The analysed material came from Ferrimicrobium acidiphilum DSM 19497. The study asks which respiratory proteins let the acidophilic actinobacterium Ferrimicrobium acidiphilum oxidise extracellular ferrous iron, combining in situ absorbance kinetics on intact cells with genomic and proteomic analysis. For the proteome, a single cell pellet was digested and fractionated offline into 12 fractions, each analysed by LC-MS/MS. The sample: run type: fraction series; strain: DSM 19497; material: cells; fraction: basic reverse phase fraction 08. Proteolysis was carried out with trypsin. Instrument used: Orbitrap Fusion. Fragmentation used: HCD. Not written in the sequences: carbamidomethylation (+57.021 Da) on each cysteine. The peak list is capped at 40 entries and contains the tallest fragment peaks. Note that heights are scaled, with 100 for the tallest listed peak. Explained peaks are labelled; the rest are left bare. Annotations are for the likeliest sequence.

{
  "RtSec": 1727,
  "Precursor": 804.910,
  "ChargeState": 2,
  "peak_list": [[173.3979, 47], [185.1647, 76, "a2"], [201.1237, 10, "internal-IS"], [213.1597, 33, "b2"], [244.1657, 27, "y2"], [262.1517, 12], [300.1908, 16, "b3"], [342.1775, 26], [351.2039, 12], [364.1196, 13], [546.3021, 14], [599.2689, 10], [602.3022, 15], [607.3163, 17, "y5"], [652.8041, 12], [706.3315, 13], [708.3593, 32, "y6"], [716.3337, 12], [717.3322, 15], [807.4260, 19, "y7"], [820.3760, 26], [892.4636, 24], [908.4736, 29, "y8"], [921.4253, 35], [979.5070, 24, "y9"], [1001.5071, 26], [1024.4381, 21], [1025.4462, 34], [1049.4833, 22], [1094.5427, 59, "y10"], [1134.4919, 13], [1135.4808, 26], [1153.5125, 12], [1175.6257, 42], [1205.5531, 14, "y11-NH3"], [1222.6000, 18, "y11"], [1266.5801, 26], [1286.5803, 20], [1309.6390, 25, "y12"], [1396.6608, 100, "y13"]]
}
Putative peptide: VISSQDATVTSFQ(deam)PK
Confidence in the match: 95%
PTMs: deamidation on Q13; Chemical formula: C70H113N17O26; Theoretical neutral mass: 1607.8043 Da; Bonds covered: 10 of 14; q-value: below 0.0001; Protein match: Penicillin-binding protein A (pbpA, A0A0D8FUB7); Location: 365-379; Species: Ferrimicrobium acidiphilum; Neutral mass: 1607.805 Da; Residues whose order the peaks leave open: V1-I2, S11-Q13, P14-K15